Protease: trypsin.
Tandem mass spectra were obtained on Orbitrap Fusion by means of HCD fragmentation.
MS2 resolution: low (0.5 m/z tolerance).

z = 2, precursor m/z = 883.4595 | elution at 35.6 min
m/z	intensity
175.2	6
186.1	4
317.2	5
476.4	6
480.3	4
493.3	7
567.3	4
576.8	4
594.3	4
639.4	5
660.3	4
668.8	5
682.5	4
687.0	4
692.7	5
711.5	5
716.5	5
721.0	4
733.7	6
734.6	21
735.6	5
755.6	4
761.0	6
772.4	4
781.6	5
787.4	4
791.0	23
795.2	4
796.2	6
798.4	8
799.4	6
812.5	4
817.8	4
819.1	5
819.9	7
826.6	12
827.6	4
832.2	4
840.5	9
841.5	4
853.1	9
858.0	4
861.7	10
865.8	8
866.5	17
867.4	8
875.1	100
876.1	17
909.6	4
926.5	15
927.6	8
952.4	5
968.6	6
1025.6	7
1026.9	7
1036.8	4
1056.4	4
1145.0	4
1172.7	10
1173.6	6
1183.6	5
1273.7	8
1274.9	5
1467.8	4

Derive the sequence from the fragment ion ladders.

The precursor at m/z 883.4595 with charge 2+ has a neutral mass of 1764.904 Da.

y series, C-terminal residue first, counted from water plus a proton (19.018):
y1 175.2: +156.2 = R
y3 317.2: +142.0 = a mass that would fit A + A
y5 567.3: +250.1 = a gap that may be H + L/I, or S + Y (this step gives no order)
y7 711.5: +144.2 = a gap that may be G + S (this step gives no order)
y8 798.4: +86.9 = S
y9 926.5: +128.1 = K/Q
y10 1025.6: +99.1 = V
y11 1172.7: +147.1 = F
y12 1273.7: +101.0 = T
y13 1467.8: +194.1 = H(+57.02)
Spacing between the final y ion and MH+: 298.1 = an open gap

b series, read from the N-terminus, beginning at a proton (1.007):
b2 186.1: +185.1 = a gap that may be A + N, or G + K/Q (this step gives no order)
b4 493.3: +307.2 = a gap that may be C(+57.02) + F, or C(+57.02) + M(+15.99) (this step gives no order)
b5 594.3: +101.0 = T
b7 840.5: +246.2 = a gap that may be D + M, or F + V, or M(+15.99) + V (this step gives no order)
b8 968.6: +128.1 = K/Q

Given the precursor mass, the b ion at 186.1 and the y ion at 1467.8 break bonds that are 113.0 apart: L/I

Combined: [185.1 Da]LH(+57.02)TFV(K/Q)S[144.2 Da][250.1 Da][142.0 Da]R. These steps give only the mass of each gap. I and L are not distinguished.

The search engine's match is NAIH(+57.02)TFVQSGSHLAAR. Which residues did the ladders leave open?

The gap of 185.1 is NA, calculated 185.080.
The gap of 144.2 is GS, calculated 144.053.
The gap of 250.1 is HL, calculated 250.143.
The gap of 142.0 is AA, calculated 142.074.
The whole peptide comes to 1764.902 Da, against 1764.904 measured.

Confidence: probable, 90%
Fragment matches: 175.2 [y1] | 317.2 [y3] | 567.3 [y5] | 711.5 [y7] | 798.4 [y8] | 926.5 [y9] | 1025.6 [y10] | 1172.7 [y11] | 1273.7 [y12] | 1467.8 [y13] | 734.6 [y13^2] | 791.0 [y14^2] | 826.6 [y15^2] | 186.1 [b2] | 493.3 [b4] | 594.3 [b5] | 840.5 [b7] | 968.6 [b8] | 812.5 [a7] | 841.5 [b7 iso1] | 927.6 [y9 iso1] | 1173.6 [y11 iso1] | 1274.9 [y12 iso1]